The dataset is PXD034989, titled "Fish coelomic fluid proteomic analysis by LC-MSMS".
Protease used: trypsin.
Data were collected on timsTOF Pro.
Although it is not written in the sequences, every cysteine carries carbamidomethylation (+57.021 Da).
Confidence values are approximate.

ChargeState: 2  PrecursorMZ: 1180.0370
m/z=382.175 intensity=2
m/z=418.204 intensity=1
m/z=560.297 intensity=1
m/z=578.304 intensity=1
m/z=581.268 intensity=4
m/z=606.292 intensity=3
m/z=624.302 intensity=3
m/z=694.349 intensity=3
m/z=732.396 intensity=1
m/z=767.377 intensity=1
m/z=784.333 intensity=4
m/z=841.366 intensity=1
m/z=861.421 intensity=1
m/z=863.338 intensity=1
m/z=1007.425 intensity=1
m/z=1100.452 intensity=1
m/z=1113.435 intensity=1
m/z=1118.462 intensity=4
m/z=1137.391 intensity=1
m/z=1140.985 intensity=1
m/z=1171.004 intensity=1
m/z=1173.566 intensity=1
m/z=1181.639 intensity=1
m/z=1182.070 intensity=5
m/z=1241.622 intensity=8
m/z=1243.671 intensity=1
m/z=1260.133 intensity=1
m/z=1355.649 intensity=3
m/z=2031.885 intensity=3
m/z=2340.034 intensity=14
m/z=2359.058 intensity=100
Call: M(ox)YVTLCGYNPPWEDLSAAQK
Probability: 0.90
Elemental formula: C105H155N25O33S2; Bonds covered: 7 of 19; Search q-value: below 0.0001
What each peak is: a3 at 382.175; b5-H2O at 606.292; b5 at 624.302; y7 at 732.396; b6 at 784.333; b7 at 841.366; y8 at 861.421; b9-H2O at 1100.452; b9 at 1118.462; y11 at 1241.622; y12 at 1355.649; prec at 2359.058